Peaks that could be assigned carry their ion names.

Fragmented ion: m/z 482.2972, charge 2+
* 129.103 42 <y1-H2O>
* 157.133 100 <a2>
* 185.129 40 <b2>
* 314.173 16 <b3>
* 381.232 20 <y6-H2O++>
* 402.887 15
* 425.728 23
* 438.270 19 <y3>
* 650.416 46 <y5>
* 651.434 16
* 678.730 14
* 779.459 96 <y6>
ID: ALEVLYKK, good
Formula: C46H78N10O12
Precursor mass error: -0.2 ppm
Protein match: Cytosol non-specific dipeptidase (CPZ25_007975, A0A4P9C6Y0)
Position in protein: 282-289
Organism: Eubacterium maltosivorans
Order not fixed by the main ion series: A1-L2, V4-L5, Y6-K8

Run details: The sample derives from Eubacterium maltosivorans. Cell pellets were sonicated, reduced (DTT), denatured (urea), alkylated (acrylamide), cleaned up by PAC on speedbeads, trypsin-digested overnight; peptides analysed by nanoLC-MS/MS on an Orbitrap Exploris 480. Sample conditions: material: cells; medium: basal medium with 2.5 g/L peptone and 2.5 g/L yeast extract; treatment: carnitine; dose: 20 mM; time: late exponential phase. Peptides were produced with trypsin as the protease. Acquired on Orbitrap Exploris 480 with HCD.